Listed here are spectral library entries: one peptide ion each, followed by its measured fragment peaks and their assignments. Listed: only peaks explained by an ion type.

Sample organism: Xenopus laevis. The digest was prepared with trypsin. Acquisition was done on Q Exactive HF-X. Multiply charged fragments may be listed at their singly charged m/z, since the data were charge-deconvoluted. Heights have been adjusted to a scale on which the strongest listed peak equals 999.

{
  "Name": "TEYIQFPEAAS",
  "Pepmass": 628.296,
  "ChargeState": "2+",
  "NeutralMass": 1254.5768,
  "peaks": [[101.07,167,"imm(Q)"],[102.06,157,"imm(E)"],[106.05,368,"y1+"],[120.08,460,"imm(F)"],[136.08,758,"imm(Y)"],[143.08,165,"int. AA"],[159.08,237,"y2-H2O+"],[177.09,486,"y2+"],[199.11,201,"int. PE-CO"],[203.10,510,"a2+"],[227.10,896,"int. PE"],[230.11,200,"y3-H2O+"],[231.10,999,"b2+"],[242.15,170,"int. IQ"],[298.14,649,"int. PEA"],[369.18,372,"int. PEAA"],[374.17,109,"int. FPE"],[394.16,821,"b3+"],[405.21,324,"int. YIQ"],[456.21,205,"y5-H2O+"],[474.22,509,"y5+"],[507.24,302,"b4+"],[621.29,139,"y6+"],[635.31,251,"b5+"],[764.36,138,"b6-H2O+"],[782.37,491,"b6+"]]
}
Certainty: near certain